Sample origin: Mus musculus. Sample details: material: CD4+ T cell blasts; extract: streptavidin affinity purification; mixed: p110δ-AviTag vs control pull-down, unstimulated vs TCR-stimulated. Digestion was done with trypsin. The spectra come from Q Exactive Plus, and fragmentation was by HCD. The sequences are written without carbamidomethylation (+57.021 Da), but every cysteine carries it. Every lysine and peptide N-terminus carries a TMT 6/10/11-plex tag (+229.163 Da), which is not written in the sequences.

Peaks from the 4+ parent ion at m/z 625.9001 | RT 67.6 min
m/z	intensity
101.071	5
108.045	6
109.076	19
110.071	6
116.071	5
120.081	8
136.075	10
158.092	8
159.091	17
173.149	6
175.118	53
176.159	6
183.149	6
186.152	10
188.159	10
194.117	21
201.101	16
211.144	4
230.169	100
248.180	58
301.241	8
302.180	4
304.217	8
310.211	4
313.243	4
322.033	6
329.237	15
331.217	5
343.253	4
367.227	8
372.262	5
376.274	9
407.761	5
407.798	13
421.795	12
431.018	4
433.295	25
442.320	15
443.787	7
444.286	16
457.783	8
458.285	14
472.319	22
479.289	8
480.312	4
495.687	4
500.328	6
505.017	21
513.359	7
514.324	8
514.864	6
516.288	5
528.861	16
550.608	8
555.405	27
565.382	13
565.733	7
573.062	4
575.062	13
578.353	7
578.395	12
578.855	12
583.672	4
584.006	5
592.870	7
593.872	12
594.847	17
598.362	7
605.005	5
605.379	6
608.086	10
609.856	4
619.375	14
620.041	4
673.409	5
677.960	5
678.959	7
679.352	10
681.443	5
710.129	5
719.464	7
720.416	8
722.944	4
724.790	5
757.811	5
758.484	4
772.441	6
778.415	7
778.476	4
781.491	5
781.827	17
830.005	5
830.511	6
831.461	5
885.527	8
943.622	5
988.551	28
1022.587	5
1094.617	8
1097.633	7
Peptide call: VKGVTIVKPIVYGNVAR
Posterior probability: 99%
Modifications: only the fixed ones; Error: -6.4 ppm; Backbone bonds with an ion: 13 of 16; Taxon: Mus musculus; Precursor neutral mass: 2499.571 Da; Stretches of unproven order: K2-G3, P9-I10, V15-A16
Peak annotations: 175.118 y1 +R; 516.288 y5; 679.352 y6 +Y; 778.415 y7 +V; 988.551 y9 +PI; 673.409 y10++ +K; 722.944 y11++ +V; 830.005 y13++ +TI; 724.790 y16+++ +KGV; 329.237 b1 +V; 372.262 b3++ +KG; 421.795 b4++ +V; 943.622 b5 +T; 472.319 b5++; 528.861 b6++ +I; 578.395 b7++ +V; 505.017 b8+++ +K; 575.062 b10+++ +PI; 608.086 b11+++ +V; 681.443 b13+++ +YG; 719.464 b14+++ +N; 158.092 y1-NH3; 301.241 a1; 310.211 int(PIV); 136.075 imm Y; 230.169 tag ion; 830.511 y13++ isotope